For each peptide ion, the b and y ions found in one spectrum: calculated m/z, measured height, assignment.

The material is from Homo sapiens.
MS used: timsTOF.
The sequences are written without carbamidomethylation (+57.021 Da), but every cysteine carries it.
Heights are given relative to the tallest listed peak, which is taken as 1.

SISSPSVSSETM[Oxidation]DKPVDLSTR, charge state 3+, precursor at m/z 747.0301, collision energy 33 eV
- 288.155 : 0.25 [b3]
- 476.283 : 0.58 [y4]
- 589.298 : 0.29 [y10++]
- 704.343 : 0.58 [y12++]
- 747.859 : 0.70 [y13++]
- 787.431 : 1.00 [y7]
- 791.375 : 0.48 [y14++]
- 915.526 : 0.22 [y8]
- 932.951 : 0.55 [y17++]
- 976.467 : 0.42 [y18++]
- 1019.984 : 0.79 [y19++]

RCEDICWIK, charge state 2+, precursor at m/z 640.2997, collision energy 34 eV
- 446.182 : 0.71 [b3]
- 446.276 : 0.51 [y3]
- 561.209 : 0.59 [b4]
- 606.307 : 1.00 [y4]
- 674.293 : 0.93 [b5]
- 719.391 : 0.60 [y5]
- 834.323 : 0.57 [b6]
- 1020.403 : 0.71 [b7]
- 1133.487 : 0.88 [b8]

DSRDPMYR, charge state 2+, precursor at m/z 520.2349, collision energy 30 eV
- 338.182 : 0.24 [y2]
- 359.167 : 0.57 [b3]
- 469.223 : 0.25 [y3]
- 474.194 : 0.99 [b4]
- 566.276 : 0.75 [y4]
- 571.247 : 0.25 [b5]
- 681.302 : 1.00 [y5]
- 702.288 : 0.47 [b6]
- 837.404 : 0.41 [y6]
- 865.351 : 0.20 [b7]

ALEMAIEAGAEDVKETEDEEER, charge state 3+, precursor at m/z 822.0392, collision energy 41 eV
- 314.171 : 0.40 [b3]
- 445.212 : 0.88 [b4]
- 516.249 : 1.00 [b5]
- 562.247 : 0.37 [y4]
- 582.754 : 0.46 [y9++]
- 629.333 : 0.23 [b6]
- 806.316 : 0.19 [y6]
- 818.353 : 0.35 [y14++]
- 829.412 : 0.44 [b8]
- 853.871 : 0.84 [y15++]
- 907.364 : 0.30 [y7]
- 918.393 : 0.27 [y16++]
- 974.935 : 0.49 [y17++]
- 1010.453 : 0.51 [y18++]
- 1036.406 : 0.16 [y8]
- 1075.973 : 0.35 [y19++]
- 1140.495 : 0.38 [y20++]
- 1164.501 : 0.22 [y9]
- 1197.037 : 0.39 [y21++]
- 1507.639 : 0.13 [y12]

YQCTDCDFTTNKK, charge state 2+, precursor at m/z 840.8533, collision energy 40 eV
- 389.251 : 1.00 [y3]
- 591.346 : 0.96 [y5]
- 828.265 : 0.53 [b6]
- 853.441 : 0.22 [y7]
- 1128.499 : 0.86 [y9]

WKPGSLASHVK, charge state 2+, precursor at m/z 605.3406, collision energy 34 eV
- 246.181 : 0.12 [y2]
- 315.182 : 0.11 [b2]
- 383.240 : 0.13 [y3]
- 412.234 : 0.12 [b3]
- 470.272 : 0.28 [y4]
- 541.309 : 0.17 [y5]
- 654.393 : 0.09 [y6]
- 741.425 : 0.09 [y7]
- 798.447 : 0.15 [y8]
- 895.500 : 1.00 [y9]

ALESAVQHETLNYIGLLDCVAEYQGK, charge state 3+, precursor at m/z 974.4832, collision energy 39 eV
- 472.240 : 0.22 [b5]
- 477.721 : 0.38 [y8++]
- 495.256 : 0.37 [y4]
- 571.309 : 0.20 [b6]
- 591.777 : 0.24 [y10++]
- 624.299 : 0.33 [y5]
- 647.325 : 0.22 [b12++]
- 648.319 : 0.20 [y11++]
- 695.336 : 0.39 [y6]
- 728.857 : 1.00 [b13++]
- 733.371 : 0.36 [y13++]
- 785.399 : 0.33 [b14++]
- 794.404 : 0.36 [y7]
- 813.910 : 0.28 [b15++]
- 814.903 : 0.40 [y14++]
- 870.452 : 0.31 [b16++]
- 926.994 : 0.28 [b17++]
- 954.435 : 0.42 [y8]
- 965.469 : 0.16 [b9]
- 984.507 : 0.24 [b18++]
- 1043.512 : 0.41 [y18++]
- 1064.523 : 0.10 [b19++]
- 1066.516 : 0.29 [b10]
- 1069.462 : 0.22 [y9]
- 1149.575 : 0.26 [b21++]
- 1179.600 : 0.04 [b11]
- 1182.546 : 0.30 [y10]
- 1214.097 : 0.24 [b22++]
- 1293.643 : 0.05 [b12]
- 1295.628 : 0.36 [b23++]
- 1295.630 : 0.24 [y11]
- 1352.651 : 0.31 [y12]
- 1359.658 : 0.22 [b24++]
- 1456.707 : 0.13 [b13]

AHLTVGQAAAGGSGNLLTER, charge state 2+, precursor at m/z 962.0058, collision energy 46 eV
- 209.103 : 0.59 [b2]
- 322.187 : 0.53 [b3]
- 405.209 : 0.67 [y3]
- 423.235 : 0.51 [b4]
- 522.303 : 0.59 [b5]
- 579.325 : 0.80 [b6]
- 707.383 : 1.00 [b7]
- 778.421 : 0.27 [b8]
- 849.458 : 0.42 [b9]
- 889.474 : 0.61 [y8]
- 920.495 : 0.32 [b10]
- 946.495 : 0.43 [y9]
- 1003.517 : 0.27 [y10]
- 1074.554 : 0.57 [y11]
- 1216.628 : 0.48 [y13]
- 1401.708 : 0.09 [y15]

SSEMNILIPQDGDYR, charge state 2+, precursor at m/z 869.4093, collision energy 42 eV
- 304.114 : 0.47 [b3]
- 338.182 : 0.45 [y2]
- 435.154 : 0.33 [b4]
- 453.209 : 0.44 [y3]
- 510.231 : 0.42 [y4]
- 549.197 : 0.47 [b5]
- 625.258 : 0.33 [y5]
- 662.281 : 1.00 [b6]
- 753.316 : 0.05 [y6]
- 775.365 : 0.43 [b7]
- 850.369 : 0.74 [y7]
- 888.450 : 0.18 [b8]
- 963.453 : 0.83 [y8]
- 1076.537 : 0.43 [y9]
- 1189.621 : 0.30 [y10]
- 1303.664 : 0.23 [y11]
- 1434.705 : 0.32 [y12]

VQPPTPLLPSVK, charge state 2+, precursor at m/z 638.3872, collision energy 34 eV
- 325.187 : 0.47 [b3]
- 430.266 : 0.74 [y4]
- 543.350 : 0.23 [y5]
- 620.340 : 0.15 [b6]
- 656.434 : 0.62 [y6]
- 753.487 : 0.29 [y7]
- 846.508 : 0.37 [b8]
- 854.535 : 0.28 [y8]
- 951.587 : 0.53 [y9]
- 1048.640 : 1.00 [y10]